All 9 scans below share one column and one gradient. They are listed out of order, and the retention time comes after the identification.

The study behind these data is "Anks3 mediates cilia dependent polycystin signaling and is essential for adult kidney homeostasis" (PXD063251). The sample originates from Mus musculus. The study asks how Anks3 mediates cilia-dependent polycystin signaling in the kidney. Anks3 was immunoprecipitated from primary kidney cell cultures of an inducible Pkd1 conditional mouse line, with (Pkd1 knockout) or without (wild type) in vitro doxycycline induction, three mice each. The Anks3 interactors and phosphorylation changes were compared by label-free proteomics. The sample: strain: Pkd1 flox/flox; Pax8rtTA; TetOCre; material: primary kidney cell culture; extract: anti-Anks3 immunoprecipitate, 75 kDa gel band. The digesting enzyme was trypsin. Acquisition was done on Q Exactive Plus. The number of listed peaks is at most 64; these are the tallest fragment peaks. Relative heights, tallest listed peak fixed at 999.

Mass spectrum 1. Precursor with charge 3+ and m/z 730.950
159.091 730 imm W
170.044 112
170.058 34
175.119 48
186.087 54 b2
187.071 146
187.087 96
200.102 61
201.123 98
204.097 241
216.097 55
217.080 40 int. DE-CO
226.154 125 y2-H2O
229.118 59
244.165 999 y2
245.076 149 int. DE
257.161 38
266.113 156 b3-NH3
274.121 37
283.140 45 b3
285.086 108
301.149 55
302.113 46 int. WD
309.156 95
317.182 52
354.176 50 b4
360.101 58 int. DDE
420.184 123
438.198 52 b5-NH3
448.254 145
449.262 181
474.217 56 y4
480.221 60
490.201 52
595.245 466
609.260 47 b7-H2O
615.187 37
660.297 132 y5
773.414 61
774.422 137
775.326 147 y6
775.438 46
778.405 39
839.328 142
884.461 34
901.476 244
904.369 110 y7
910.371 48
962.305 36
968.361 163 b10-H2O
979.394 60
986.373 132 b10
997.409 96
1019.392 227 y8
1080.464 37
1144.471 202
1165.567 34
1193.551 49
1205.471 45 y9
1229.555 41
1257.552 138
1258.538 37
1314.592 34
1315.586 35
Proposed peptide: QGPATGDDDEWDEDWDDPK, 99%
Recorded at 94.6 min

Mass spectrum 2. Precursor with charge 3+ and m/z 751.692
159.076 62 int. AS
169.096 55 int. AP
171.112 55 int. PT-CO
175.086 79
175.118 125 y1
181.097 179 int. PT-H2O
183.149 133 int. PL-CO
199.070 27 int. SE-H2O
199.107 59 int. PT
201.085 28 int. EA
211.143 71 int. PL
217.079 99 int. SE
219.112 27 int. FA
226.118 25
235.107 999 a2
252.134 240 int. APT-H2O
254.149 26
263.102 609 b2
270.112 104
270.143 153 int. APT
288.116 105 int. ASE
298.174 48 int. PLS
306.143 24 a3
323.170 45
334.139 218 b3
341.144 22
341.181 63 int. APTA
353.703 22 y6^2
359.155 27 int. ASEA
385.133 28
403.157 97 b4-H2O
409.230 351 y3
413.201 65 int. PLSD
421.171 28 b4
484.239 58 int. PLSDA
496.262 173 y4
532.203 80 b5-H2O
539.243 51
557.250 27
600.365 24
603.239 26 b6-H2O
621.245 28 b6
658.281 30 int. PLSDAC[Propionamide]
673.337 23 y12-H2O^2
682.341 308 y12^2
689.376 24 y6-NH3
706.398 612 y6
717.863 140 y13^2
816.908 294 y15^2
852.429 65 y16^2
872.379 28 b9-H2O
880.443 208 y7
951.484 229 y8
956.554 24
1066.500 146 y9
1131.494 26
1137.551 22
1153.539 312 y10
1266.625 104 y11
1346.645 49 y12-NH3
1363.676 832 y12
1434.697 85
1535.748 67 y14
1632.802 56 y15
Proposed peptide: DFASEAPTAPLSDAC[Propionamide]PLSPHR, 90%
Recorded at 103.6 min

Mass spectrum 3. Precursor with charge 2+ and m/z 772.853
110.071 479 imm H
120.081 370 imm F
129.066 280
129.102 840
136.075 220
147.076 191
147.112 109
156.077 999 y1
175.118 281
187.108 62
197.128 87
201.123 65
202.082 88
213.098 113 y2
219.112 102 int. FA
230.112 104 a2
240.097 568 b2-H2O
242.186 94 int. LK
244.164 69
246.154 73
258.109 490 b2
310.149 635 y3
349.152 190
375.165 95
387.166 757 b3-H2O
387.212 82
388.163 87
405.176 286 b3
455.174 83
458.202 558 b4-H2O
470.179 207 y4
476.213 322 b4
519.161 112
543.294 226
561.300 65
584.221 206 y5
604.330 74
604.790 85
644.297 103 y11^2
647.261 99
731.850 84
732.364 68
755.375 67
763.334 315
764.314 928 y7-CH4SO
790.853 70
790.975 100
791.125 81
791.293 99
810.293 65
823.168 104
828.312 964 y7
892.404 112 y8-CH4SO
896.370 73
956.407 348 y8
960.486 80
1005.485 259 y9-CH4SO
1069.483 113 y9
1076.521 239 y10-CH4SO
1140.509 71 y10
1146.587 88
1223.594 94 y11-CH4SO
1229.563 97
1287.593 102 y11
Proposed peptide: EQFALKPM[Oxidation]NC[Carbamidomethyl]PGH, 95%
Recorded at 52.8 min

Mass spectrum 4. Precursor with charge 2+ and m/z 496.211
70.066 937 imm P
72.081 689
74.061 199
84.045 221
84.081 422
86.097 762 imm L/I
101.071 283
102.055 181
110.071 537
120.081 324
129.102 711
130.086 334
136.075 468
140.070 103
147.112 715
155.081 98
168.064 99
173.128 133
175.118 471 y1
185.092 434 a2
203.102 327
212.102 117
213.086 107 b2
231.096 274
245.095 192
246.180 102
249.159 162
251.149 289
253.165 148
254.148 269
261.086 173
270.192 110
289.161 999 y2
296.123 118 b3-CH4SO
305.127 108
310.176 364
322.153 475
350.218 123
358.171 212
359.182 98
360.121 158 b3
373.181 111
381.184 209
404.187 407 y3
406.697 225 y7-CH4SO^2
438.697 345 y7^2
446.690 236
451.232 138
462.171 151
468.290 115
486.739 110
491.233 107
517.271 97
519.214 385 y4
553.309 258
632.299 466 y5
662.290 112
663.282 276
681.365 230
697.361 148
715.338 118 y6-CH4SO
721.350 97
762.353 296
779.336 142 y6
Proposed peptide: DPM[Oxidation]IDN[Deamidated]NR, 90%; DPM[Oxidation]IDNN[Deamidated]R, 10%
Recorded at 27.5 min

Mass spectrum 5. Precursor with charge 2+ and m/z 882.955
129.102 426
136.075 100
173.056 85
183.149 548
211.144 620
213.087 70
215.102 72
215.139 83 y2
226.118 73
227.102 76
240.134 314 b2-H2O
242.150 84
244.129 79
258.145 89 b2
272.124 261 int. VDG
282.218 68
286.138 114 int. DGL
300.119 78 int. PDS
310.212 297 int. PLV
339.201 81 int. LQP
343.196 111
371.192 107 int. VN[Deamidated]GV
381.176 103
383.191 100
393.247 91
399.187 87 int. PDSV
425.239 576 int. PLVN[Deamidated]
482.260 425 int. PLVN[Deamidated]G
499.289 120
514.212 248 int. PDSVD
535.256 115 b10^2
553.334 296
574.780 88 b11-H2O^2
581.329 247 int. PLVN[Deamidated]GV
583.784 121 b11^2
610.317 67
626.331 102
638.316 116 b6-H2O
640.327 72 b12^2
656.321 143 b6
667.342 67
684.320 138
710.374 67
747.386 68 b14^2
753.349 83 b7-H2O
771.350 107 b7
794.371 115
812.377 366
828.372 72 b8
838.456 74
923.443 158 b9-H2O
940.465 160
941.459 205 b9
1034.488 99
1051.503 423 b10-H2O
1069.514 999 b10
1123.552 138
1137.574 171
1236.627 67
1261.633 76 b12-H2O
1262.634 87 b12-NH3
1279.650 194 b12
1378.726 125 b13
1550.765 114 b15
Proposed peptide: EKPDSVDGLQPLVN[Deamidated]GVP, 98%
Recorded at 120.9 min

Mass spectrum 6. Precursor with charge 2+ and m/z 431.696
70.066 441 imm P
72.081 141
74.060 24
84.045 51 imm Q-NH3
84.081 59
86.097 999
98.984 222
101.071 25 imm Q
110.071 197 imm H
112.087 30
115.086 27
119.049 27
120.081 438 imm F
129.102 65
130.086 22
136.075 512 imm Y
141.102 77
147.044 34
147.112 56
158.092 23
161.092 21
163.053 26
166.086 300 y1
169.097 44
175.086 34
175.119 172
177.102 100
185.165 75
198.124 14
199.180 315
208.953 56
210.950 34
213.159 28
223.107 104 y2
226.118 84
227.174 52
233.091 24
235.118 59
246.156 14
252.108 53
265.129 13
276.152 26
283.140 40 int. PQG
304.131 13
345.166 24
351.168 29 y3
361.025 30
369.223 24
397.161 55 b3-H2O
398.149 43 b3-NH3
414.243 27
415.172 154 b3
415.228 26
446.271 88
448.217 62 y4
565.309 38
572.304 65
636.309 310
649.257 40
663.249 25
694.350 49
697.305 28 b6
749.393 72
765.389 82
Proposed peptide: YNHPQGF, 85%
Recorded at 43.5 min

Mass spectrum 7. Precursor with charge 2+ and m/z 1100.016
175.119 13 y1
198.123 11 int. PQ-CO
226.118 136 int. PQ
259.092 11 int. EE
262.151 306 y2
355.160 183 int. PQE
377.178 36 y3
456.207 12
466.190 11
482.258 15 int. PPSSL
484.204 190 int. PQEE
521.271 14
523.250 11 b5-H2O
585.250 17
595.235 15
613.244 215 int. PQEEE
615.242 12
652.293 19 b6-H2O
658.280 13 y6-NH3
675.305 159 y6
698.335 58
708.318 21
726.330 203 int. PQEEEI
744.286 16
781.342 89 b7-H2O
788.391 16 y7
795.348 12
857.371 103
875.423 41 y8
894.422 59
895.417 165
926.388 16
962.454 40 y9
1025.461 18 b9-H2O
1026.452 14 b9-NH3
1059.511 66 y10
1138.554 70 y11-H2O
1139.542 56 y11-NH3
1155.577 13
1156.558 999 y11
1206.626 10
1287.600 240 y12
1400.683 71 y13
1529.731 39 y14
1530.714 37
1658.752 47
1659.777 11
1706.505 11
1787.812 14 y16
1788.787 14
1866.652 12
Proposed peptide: SVPQEEEIMPPSSLPSNN[Deamidated]SR, 98%
Recorded at 90.9 min

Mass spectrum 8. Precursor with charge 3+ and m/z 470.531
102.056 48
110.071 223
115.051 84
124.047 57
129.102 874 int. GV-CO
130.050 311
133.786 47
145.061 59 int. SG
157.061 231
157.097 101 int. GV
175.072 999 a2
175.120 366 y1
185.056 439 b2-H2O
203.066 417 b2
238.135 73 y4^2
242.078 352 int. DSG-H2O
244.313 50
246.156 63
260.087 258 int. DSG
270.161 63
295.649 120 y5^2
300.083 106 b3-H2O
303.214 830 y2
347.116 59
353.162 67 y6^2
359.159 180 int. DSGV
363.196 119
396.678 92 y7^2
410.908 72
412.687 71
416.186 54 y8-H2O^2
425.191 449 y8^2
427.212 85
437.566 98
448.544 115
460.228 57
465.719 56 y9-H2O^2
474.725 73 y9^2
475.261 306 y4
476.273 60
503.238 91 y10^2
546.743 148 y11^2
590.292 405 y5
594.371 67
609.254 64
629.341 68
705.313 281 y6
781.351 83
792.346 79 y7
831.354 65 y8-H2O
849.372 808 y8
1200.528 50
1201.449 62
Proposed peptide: DSDSGVGSDN[Deamidated]GDKR, 99%
Recorded at 19.6 min

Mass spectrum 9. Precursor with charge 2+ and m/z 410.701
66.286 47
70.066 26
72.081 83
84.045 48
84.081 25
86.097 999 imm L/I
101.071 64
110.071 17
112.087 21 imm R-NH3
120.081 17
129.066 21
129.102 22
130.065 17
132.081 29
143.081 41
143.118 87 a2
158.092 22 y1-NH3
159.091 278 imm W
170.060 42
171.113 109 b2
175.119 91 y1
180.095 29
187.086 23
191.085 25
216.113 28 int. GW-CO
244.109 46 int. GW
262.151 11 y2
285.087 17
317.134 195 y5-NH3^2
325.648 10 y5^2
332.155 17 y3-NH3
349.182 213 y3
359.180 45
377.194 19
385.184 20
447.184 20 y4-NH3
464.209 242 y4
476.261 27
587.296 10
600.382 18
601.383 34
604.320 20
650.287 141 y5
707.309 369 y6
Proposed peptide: LGWDSSR, 99%
Recorded at 49.7 min